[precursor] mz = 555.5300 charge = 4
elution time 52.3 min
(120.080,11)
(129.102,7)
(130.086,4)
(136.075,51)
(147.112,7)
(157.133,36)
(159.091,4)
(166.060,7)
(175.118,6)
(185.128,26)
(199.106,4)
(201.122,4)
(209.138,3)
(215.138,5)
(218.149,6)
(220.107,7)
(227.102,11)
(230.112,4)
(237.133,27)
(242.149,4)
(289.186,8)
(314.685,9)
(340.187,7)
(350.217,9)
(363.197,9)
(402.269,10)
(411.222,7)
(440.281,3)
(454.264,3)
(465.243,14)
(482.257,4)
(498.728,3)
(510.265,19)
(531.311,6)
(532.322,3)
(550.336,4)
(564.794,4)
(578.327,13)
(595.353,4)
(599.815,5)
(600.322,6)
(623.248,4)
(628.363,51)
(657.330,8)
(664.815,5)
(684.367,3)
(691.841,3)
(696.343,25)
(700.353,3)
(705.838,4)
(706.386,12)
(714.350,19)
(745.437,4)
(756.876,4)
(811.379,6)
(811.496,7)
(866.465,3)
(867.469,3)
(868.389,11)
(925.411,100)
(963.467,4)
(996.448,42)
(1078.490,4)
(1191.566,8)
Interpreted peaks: 147.11 -> y1+ +K, 218.15 -> y2+ +A, 289.19 -> y3+ +A, 402.27 -> y4+ +I, 531.31 -> y5+ +E, 628.36 -> y6+ +P, 314.69 -> y6++, 756.88 -> y14++, 237.13 -> b2+ +VH, 350.22 -> b3+ +L, 465.24 -> b4+ +D, 578.33 -> b5+ +I, 706.39 -> b6+ +Q, 564.79 -> b10++, 657.33 -> b12++ +AN, 714.35 -> b13++ +N, 129.10 -> y1-H2O+, 130.09 -> y1-NH3+, 201.12 -> y2-NH3+, 705.84 -> b13-NH3++, 209.14 -> a2+, 550.34 -> a5+, 157.13 -> int. IA-CO, 185.13 -> int. IA, 199.11 -> int. PE-CO, 227.10 -> int. PE, 242.15 -> int. IQ, 340.19 -> int. PEI, 411.22 -> int. PEIA, 482.26 -> int. PEIAA, 136.08 -> Imm-Y
Candidates, best first:
#1 VHLDIQVGEHANNYPEIAAK picked at isotope +1, probability 80%
#2 VHLDIQVGEHANN(+0.98)YPEIAAK, probability 10%
Source protein: Transmembrane emp24 domain-containing protein 4 (TMED4, Q7Z7H5)

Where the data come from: Sample organism: Homo sapiens. Peptides were produced with trypsin as the protease. The fragmentation method was HCD.